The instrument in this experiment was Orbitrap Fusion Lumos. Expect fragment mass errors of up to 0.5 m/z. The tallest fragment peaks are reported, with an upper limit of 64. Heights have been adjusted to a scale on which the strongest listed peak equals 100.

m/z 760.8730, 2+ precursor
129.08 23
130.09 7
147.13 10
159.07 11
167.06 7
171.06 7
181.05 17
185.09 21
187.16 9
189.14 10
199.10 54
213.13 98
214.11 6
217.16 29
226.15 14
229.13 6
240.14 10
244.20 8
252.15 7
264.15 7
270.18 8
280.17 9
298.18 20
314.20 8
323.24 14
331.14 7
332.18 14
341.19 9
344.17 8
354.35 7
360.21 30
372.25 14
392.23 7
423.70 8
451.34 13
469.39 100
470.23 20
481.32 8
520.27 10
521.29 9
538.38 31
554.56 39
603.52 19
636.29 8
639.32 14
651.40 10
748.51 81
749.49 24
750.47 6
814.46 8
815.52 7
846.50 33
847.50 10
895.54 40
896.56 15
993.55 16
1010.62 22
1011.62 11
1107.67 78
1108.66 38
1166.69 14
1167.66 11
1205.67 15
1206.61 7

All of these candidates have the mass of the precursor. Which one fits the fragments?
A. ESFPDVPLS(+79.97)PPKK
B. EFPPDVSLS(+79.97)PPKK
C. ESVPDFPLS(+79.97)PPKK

C, namely ESVPDFPLS(+79.97)PPKK.

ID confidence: firm, 99%
Peak labels: 147.13 y1 +K; 372.25 y3 +PK; 469.39 y4 +P; 636.29 y5 +S(+79.97); 749.49 y6 +L; 846.50 y7 +P; 423.70 y7 2+; 993.55 y8 +F; 1205.67 y10 +PD; 603.52 y10 2+; 217.16 b2 +ES; 129.08 y1-H2O; 354.35 y3-H2O; 451.34 y4-H2O; 538.38 y5-H3PO4; 651.40 y6-H3PO4; 748.51 y7-H3PO4; 895.54 y8-H3PO4; 1010.62 y9-H3PO4; 1107.67 y10-H3PO4; 554.56 y10-H3PO4 2+; 199.10 b2-H2O; 298.18 b3-H2O; 189.14 a2; 470.23 y4 iso1; 750.47 y6 iso1; 847.50 y7 iso1; 896.56 y8-H3PO4 iso1; 1011.62 y9-H3PO4 iso1